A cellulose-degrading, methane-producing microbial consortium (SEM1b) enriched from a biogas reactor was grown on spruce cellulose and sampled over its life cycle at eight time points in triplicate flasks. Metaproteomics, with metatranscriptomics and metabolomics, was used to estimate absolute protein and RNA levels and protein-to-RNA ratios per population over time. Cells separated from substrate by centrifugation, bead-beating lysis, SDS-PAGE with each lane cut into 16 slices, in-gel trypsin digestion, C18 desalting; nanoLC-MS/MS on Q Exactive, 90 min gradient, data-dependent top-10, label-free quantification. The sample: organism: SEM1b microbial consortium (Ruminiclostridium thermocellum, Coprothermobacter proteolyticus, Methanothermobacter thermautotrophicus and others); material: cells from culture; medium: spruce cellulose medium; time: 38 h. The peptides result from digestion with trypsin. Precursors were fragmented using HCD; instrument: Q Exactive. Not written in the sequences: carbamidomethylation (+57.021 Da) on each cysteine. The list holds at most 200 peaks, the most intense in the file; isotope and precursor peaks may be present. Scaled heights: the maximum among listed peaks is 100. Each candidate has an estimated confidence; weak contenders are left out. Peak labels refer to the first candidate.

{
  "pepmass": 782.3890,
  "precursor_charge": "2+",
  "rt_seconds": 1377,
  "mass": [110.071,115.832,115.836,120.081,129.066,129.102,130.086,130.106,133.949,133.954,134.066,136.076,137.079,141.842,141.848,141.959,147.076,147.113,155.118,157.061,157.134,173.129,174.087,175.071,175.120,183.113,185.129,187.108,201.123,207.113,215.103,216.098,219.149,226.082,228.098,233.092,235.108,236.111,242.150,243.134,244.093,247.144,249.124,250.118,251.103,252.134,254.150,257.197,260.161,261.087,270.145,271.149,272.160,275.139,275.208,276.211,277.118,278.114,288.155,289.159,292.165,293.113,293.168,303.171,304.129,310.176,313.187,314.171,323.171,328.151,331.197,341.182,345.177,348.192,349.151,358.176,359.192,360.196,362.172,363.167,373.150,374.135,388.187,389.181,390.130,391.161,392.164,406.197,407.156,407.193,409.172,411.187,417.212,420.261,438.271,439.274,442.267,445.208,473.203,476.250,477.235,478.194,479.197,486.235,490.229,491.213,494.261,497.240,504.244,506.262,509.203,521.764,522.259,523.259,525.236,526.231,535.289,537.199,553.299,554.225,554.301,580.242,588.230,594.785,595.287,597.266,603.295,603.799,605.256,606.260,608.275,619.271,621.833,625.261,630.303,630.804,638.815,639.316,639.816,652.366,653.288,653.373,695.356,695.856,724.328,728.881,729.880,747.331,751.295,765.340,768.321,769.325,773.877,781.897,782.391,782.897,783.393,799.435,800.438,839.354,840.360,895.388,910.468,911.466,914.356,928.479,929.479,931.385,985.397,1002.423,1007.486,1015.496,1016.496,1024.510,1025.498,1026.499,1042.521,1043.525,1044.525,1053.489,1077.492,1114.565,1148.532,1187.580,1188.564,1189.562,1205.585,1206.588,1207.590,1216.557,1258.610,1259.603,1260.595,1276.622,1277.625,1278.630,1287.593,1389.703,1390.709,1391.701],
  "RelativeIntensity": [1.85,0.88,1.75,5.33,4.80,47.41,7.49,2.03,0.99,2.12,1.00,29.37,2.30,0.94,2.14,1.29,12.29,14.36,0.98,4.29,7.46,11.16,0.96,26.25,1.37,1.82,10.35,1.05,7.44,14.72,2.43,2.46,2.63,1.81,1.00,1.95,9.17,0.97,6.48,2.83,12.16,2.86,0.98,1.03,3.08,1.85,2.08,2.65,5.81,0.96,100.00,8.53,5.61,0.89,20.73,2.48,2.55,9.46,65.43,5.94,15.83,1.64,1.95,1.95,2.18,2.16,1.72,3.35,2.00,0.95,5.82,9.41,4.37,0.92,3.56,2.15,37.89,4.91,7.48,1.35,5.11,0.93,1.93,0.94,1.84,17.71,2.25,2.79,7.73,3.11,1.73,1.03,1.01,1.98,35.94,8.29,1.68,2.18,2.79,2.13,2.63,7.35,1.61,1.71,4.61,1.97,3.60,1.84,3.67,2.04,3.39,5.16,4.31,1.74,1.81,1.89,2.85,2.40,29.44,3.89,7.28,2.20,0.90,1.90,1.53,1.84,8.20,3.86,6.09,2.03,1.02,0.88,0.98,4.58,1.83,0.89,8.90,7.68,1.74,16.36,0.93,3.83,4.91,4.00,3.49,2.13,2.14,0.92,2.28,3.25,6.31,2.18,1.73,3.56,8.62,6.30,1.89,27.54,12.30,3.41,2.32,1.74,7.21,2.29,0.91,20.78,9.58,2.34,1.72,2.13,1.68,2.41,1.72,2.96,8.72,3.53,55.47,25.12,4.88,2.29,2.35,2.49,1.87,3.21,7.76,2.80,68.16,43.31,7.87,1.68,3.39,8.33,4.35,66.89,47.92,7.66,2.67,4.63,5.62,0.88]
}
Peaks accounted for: y1 +K = 147.113; y2 +K = 275.208; y3 +Y = 438.271; y4 +D = 553.299; y5 +V = 652.366; y6 +F = 799.435; y7 +E = 928.479; y8 +N = 1042.521; y8++ = 521.764; y9 +Y = 1205.585; y9++ = 603.295; y10 +A = 1276.622; y10++ = 638.815; y11 +I = 1389.703; y11++ = 695.356; b2 +SS = 175.071; b3 +I = 288.155; b4 +A = 359.192; b5 +Y = 522.259; b7 +NE = 765.340; y1-H2O = 129.102; y1-NH3 = 130.086; y2-H2O = 257.197; y3-H2O = 420.261; y4-H2O = 535.289; y7-H2O = 910.468; y8-H2O = 1024.510; y8-NH3 = 1025.498; y9-H2O = 1187.580; y9-NH3 = 1188.564; y9-NH3++ = 594.785; y10-H2O = 1258.610; y10-NH3 = 1259.603; y10-NH3++ = 630.303; b2-H2O = 157.061; b3-H2O = 270.145; b4-H2O = 341.182; b5-H2O = 504.244; b6-NH3 = 619.271; b7-H2O = 747.331; b8-NH3 = 895.388; a2 = 147.076; a3 = 260.161; a4 = 331.197; a5 = 494.261; precursor-NH3++ = 773.877; precursor++ = 782.391; internal-IA-CO = 157.134; internal-SI-CO = 173.129; internal-SI-H2O = 183.113; internal-IA = 185.129; internal-VD-CO = 187.108; internal-SI = 201.123; internal-AY-CO = 207.113; internal-VD = 215.103; internal-NE-CO = 216.098; internal-FV-CO = 219.149; internal-NE-H2O = 226.082; internal-AY = 235.108; internal-NE = 244.093; internal-FV = 247.144; internal-EF-CO = 249.124; internal-YN-CO = 250.118; internal-SIA-H2O = 254.150; internal-SIA = 272.160; internal-EF = 277.118; internal-YN = 278.114; internal-YK = 292.165; internal-IAY = 348.192; internal-AYN = 349.151; internal-FVD = 362.172; internal-NEF-H2O = 373.150; internal-NEF = 391.161; internal-YNE = 407.156; internal-DYK = 407.193; internal-AYNE = 478.194; internal-NEFV = 490.229; internal-EFVD = 491.213; internal-VDYK = 506.262; internal-FVDY = 525.236; internal-YNEF = 554.225; imm. F = 120.081; imm. Y = 136.076; y1-H2O isotope = 130.106; imm. Y isotope = 137.079; internal-AY isotope = 236.111; b3-H2O isotope = 271.149; y2 isotope = 276.211; b3 isotope = 289.159; internal-YK isotope = 293.168; b4 isotope = 360.196; internal-NEF isotope = 392.164; y3 isotope = 439.274; internal-AYNE isotope = 479.197; b5 isotope = 523.259; y4 isotope = 554.301; y9-NH3++ isotope = 595.287; y9++ isotope = 603.799; y10-NH3++ isotope = 630.804; y10++ isotope = 639.316; y10++ 2nd isotope = 639.816; y5 isotope = 653.373; y11++ isotope = 695.856; precursor++ isotope = 782.897; precursor++ 2nd isotope = 783.393; y6 isotope = 800.438; y7-H2O isotope = 911.466; y7 isotope = 929.479; y8-NH3 isotope = 1026.499; y8 isotope = 1043.525; y8 2nd isotope = 1044.525; y9-NH3 isotope = 1189.562; y9 isotope = 1206.588; y9 2nd isotope = 1207.590; y10 isotope = 1277.625; y10 2nd isotope = 1278.630; y11 isotope = 1390.709; y11 2nd isotope = 1391.701
Likeliest peptide: SSIAYNEFVDYKK
Est. probability: 99%
Mods: none
Chemical formula: C72H106N16O23
Calculated mass: 1562.7617 Da
Intensity explained: 88%
Bond coverage: 11 of 12
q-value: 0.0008
Source protein: Homoserine dehydrogenase (Cthe_1376, A3DF79)
Species: Acetivibrio thermocellus
Measured neutral mass: 1562.763 Da
Cleavage: one end was not made by the enzyme
Order not shown by the fragments: none